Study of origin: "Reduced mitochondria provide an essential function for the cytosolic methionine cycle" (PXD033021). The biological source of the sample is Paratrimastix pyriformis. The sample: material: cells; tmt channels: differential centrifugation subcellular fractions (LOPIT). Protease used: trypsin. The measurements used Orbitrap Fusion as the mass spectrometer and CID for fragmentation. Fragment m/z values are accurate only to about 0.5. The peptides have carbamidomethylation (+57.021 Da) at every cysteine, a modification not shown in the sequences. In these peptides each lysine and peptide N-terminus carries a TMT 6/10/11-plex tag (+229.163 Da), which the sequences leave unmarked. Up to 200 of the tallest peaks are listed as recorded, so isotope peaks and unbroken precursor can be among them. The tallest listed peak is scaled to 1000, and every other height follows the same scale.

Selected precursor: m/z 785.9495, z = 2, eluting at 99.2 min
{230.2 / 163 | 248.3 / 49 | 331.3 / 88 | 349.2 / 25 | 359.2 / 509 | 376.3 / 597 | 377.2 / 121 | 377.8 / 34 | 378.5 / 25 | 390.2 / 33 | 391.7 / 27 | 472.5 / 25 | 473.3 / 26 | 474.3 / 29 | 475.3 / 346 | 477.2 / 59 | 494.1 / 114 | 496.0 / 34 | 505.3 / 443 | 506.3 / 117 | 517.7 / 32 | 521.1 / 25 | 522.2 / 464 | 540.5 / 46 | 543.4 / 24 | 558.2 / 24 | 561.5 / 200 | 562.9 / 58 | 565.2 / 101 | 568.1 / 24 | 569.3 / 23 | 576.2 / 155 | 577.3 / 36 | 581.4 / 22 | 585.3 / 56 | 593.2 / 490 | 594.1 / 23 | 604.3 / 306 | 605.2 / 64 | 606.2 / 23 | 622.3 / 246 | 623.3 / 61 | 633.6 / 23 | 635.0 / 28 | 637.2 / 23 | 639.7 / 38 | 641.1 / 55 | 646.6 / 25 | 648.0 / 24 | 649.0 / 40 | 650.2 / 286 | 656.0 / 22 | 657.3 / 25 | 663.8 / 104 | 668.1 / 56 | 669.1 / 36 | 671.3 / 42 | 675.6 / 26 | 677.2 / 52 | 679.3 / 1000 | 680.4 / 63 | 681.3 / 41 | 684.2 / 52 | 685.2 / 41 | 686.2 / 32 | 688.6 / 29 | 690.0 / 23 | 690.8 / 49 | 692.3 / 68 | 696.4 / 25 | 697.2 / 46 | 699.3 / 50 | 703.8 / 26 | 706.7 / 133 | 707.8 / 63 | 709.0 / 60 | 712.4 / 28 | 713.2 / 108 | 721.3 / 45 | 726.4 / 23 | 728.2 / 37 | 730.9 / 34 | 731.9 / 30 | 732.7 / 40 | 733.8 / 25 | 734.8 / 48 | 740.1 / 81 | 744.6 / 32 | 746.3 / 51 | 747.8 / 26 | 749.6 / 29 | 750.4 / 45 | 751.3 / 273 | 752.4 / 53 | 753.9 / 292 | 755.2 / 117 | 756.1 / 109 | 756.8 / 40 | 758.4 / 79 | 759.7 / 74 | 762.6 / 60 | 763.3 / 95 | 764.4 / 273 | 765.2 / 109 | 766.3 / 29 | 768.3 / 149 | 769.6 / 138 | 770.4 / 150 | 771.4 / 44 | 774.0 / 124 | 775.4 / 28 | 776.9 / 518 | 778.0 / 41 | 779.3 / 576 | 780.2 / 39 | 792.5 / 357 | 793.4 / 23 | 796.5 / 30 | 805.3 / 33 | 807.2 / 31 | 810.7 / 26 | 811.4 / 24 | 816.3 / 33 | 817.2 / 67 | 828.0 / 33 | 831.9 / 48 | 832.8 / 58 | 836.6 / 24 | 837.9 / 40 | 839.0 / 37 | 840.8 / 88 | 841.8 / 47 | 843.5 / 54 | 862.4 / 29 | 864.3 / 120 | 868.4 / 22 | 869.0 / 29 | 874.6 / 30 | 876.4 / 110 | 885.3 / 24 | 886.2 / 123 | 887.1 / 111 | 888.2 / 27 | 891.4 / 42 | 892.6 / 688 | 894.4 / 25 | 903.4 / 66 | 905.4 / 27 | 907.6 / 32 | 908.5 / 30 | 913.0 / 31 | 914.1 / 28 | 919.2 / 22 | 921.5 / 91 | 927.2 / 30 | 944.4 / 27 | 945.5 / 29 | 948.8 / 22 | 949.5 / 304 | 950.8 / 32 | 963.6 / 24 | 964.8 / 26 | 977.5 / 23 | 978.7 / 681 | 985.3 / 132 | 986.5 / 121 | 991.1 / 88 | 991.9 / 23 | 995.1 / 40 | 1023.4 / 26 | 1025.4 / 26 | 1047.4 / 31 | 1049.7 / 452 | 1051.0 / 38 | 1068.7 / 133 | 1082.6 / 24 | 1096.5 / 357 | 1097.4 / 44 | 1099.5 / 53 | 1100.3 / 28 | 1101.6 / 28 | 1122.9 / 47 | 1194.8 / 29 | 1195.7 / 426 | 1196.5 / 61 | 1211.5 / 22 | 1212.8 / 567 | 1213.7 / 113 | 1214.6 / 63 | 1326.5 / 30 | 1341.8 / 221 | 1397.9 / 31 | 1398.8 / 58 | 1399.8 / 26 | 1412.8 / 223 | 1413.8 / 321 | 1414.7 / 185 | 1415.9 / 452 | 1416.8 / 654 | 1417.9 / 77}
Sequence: EYAGEIGFVK
Posterior probability: 0.99
Lower-ranked matches: none in contention
Formula: C68[13C]8H117N13[15N]2O20
Calculated monoisotopic mass: 1569.8808 Da
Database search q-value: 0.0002
Source protein: Importin subunit alpha-2 (PAPYR_2964, A0ABQ8UQL1)
Protein positions: 43-52
Measured neutral mass: 1569.884 Da
Order not shown by the fragments: none
Peak annotations:
* 331.3 = a(1)
* 359.2 = b(1)
* 376.3 = y(1)
* 377.2 = y(1)+i
* 475.3 = y(2)
* 494.1 = a(2)
* 522.2 = b(2)
* 565.2 = a(3)
* 593.2 = b(3)
* 594.1 = b(3)+i
* 604.3 = y(3)-H2O
* 605.2 = y(3)-H2O+i
* 622.3 = y(3) or a(4)
* 650.2 = b(4)
* 679.3 = y(4)
* 680.4 = y(4)+i
* 776.9 = p-H2O^2
* 779.3 = b(5)
* 780.2 = b(5)+i
* 792.5 = y(5)
* 793.4 = y(5)+i
* 892.6 = b(6)
* 921.5 = y(6)
* 949.5 = b(7)
* 978.7 = y(7)
* 1049.7 = y(8)
* 1096.5 = b(8)
* 1097.4 = b(8)+i
* 1195.7 = b(9)
* 1196.5 = b(9)+i
* 1212.8 = y(9)
* 1213.7 = y(9)+i